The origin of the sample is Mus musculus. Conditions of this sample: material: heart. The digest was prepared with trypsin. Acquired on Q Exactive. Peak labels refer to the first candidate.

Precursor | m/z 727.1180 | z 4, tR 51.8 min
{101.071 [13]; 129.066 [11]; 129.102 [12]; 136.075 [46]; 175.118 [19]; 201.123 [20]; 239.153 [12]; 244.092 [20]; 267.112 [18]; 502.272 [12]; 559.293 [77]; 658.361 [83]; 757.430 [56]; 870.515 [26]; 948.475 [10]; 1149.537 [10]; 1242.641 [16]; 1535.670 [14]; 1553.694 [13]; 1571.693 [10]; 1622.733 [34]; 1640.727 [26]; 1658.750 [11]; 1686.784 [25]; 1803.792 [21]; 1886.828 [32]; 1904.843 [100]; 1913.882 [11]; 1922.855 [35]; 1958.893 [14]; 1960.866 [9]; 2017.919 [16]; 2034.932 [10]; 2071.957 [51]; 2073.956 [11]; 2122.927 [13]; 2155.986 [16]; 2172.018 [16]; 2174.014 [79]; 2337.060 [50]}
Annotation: 175.118 = y1; 502.272 = y4; 559.293 = y5; 658.361 = y6; 757.430 = y7; 870.515 = y8; 1658.750 = b16; 1922.855 = b18; 1553.694 = b15-H2O; 1640.727 = b16-H2O; 1803.792 = b17-H2O; 1904.843 = b18-H2O; 2017.919 = b19-H2O; 201.123 = int. SL; 136.075 = imm Y
Call: EHGESLDKASIESTSSYTLLVVGNVNR
Assignment confidence: 90%
Not ruled out: nothing close
Formula: C123H201N35O46; Monoisotopic mass: 2904.4465 Da; Bond coverage: 8 of 26; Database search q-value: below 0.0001; Species: Mus musculus; Precursor neutral mass: 2904.443 Da; Residues the ladder does not order: E1-S16, Y17-T18, N24-N26